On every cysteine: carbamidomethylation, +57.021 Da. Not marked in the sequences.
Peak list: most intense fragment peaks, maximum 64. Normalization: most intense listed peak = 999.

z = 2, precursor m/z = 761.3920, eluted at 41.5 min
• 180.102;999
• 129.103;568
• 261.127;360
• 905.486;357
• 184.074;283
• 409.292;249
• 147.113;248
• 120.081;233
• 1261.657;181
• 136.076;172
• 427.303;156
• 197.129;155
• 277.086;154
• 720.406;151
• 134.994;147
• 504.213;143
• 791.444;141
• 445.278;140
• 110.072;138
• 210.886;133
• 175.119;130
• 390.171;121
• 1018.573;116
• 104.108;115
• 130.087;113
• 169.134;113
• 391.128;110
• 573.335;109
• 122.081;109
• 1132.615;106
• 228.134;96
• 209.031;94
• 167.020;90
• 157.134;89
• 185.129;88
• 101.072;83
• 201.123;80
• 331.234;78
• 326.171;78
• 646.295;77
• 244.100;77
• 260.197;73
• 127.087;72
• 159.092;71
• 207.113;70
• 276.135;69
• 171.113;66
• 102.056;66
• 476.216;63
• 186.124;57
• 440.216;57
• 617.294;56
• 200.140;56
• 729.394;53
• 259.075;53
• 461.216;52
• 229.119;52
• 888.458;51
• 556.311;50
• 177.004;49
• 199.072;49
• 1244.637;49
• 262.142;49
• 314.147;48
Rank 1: IM[+15.9949]ENINAFQNAIK (firm, 99%)
Calculated mass: 1520.7657 Da
Backbone bonds with an ion: 11 of 12
Precursor neutral mass: 1520.769 Da
Order not fixed by the main ion series: I1-M2
Annotated peaks:
• 180.102;999 (none)
• 129.103;568 (y1-18)
• 261.127;360 (b2)
• 905.486;357 (y8)
• 184.074;283 (none)
• 409.292;249 (none)
• 147.113;248 (y1)
• 120.081;233 (immonium F)
• 1261.657;181 (y11)
• 136.076;172 (none)
• 427.303;156 (none)
• 197.129;155 (b2-64)
• 277.086;154 (none)
• 720.406;151 (y6)
• 134.994;147 (none)
• 504.213;143 (b4)
• 791.444;141 (y7)
• 445.278;140 (y4)
• 110.072;138 (none)
• 210.886;133 (none)
• 175.119;130 (none)
• 390.171;121 (b3)
• 1018.573;116 (y9)
• 104.108;115 (none)
• 130.087;113 (y1-17)
• 169.134;113 (none)
• 391.128;110 (internal M[+15.9949]EN)
• 573.335;109 (y5)
• 122.081;109 (none)
• 1132.615;106 (y10)
• 228.134;96 (none)
• 209.031;94 (none)
• 167.020;90 (none)
• 157.134;89 (none)
• 185.129;88 (none)
• 101.072;83 (immonium Q)
• 201.123;80 (none)
• 331.234;78 (y3)
• 326.171;78 (b3-64)
• 646.295;77 (none)
• 244.100;77 (none)
• 260.197;73 (y2)
• 127.087;72 (none)
• 159.092;71 (none)
• 207.113;70 (none)
• 276.135;69 (none)
• 171.113;66 (none)
• 102.056;66 (immonium E)
• 476.216;63 (a4)
• 186.124;57 (none)
• 440.216;57 (b4-64)
• 617.294;56 (b5)
• 200.140;56 (none)
• 729.394;53 (prec-64^2+)
• 259.075;53 (none)
• 461.216;52 (internal NAFQ)
• 229.119;52 (none)
• 888.458;51 (y8-17)
• 556.311;50 (y5-17)
• 177.004;49 (none)
• 199.072;49 (none)
• 1244.637;49 (y11-17)
• 262.142;49 (none)
• 314.147;48 (internal QNA)

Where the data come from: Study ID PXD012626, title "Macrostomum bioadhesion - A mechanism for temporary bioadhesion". The sample under study is from Macrostomum lignano. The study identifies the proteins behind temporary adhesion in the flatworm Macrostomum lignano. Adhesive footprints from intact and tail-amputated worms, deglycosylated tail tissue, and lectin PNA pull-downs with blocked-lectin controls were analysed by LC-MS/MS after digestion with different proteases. Proteins were cut into peptides with trypsin. Fragmentation: HCD; instrument: Q Exactive.